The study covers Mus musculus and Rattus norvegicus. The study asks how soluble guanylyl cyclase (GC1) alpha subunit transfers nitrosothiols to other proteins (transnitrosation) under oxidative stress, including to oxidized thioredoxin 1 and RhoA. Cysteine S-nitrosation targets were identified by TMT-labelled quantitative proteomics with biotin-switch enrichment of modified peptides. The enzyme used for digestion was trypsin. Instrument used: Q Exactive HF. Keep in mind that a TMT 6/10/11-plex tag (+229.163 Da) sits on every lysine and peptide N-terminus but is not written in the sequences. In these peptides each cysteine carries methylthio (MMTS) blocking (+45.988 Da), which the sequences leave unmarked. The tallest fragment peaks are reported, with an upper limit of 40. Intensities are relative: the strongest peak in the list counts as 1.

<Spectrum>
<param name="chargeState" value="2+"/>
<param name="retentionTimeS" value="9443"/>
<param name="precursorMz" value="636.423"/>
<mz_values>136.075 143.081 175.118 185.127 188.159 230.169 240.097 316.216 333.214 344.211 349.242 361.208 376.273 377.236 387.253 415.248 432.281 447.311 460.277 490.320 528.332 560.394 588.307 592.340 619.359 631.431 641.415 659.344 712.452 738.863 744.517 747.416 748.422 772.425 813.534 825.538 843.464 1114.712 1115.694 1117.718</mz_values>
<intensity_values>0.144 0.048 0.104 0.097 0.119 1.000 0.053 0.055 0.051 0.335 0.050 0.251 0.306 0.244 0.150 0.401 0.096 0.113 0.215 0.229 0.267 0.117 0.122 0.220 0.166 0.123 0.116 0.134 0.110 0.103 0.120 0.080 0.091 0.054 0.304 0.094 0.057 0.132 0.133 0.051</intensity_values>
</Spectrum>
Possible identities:
1) NALLALAK | 0.99
Modified residues: only the fixed ones; Share of listed intensity explained: 50%; Backbone bonds with an ion: 7 of 7; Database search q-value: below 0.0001; From protein: Annexin A1 (Anxa1, P07150); Residues: 178-185; Species: Rattus norvegicus; Order not fixed by the main ion series: none
Peak identities:
intact tag	230.169
b2	415.248
b1	344.211
y1	376.273
b3	528.332
a2	387.253
y4	631.431
y5	744.517
y3	560.394
b4	641.415
y2	447.311
b5	712.452
b6	825.538
y4++	316.216